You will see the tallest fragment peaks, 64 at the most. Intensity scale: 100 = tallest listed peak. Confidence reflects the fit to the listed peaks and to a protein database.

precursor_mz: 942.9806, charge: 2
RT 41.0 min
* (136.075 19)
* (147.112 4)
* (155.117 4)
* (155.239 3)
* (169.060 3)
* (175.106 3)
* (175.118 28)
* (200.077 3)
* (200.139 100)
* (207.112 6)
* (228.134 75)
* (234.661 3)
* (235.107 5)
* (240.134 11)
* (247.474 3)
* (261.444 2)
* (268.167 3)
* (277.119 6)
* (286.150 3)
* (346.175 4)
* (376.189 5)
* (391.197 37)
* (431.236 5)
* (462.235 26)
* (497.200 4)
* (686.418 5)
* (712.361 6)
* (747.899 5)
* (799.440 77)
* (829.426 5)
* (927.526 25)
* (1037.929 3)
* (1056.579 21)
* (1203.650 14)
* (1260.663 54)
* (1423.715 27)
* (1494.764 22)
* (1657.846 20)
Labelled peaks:
175.118,y1
431.236,y3
799.440,y7
927.526,y8
1056.579,y9
1203.650,y10
1260.663,y11
1423.715,y12
712.361,y12++
1494.764,y13
747.899,y13++
1657.846,y14
829.426,y14++
228.134,b2
391.197,b3
462.235,b4
286.150,y2-NH3
200.139,a2
207.112,int(YA-CO)
235.107,int(YA)
277.119,int(FE)
497.200,int(YGFE)
136.075,imm(Y)
Possible peptides:
- (cam)-GIYAYGFEKPSAIQQR: 70%
- none of these: 30%
Measured neutral mass: 1883.947 Da

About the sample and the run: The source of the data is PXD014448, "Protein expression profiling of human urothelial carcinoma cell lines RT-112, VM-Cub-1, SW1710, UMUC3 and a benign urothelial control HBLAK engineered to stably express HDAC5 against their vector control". Sample origin: Homo sapiens. Recorded for this sample: strain: VM-CUB-1; material: cultured cells; genotype: HDAC5 overexpression (lentiviral); health: urothelial carcinoma; medium: DMEM GlutaMAX with 10% fetal calf serum. The protease used was trypsin. Fragment spectra were generated by HCD and measured on Q Exactive.